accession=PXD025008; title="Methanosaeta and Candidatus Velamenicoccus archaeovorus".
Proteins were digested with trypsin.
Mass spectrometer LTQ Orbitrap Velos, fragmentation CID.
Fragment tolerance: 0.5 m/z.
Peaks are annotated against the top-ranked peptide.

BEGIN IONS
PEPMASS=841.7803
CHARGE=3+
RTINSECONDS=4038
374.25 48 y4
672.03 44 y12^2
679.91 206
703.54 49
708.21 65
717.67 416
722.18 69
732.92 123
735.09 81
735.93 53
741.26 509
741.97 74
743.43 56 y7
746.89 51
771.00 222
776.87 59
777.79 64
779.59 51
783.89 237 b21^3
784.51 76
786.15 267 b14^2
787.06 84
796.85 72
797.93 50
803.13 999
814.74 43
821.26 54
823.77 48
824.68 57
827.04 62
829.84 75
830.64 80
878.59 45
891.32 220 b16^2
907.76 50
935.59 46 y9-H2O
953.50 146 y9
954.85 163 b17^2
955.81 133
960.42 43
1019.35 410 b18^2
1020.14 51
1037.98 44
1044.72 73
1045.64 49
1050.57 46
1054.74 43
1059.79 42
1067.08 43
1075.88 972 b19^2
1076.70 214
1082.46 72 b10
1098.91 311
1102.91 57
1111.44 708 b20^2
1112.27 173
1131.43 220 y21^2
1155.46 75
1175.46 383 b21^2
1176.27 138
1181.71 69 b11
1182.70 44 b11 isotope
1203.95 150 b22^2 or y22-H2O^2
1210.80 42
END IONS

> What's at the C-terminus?
Valine, i.e. V.

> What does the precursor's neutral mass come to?
From (m/z − 1.00728) × 3 we get 2522.319 Da.

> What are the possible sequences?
{"VYGDTFGQVDVFNKPIQQIAKGV": "99%"}

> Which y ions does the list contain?
y4, y7, y9, y12 and y21.

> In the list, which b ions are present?
b10, b11, b14, b16, b17, b18, b19, b20 and b21.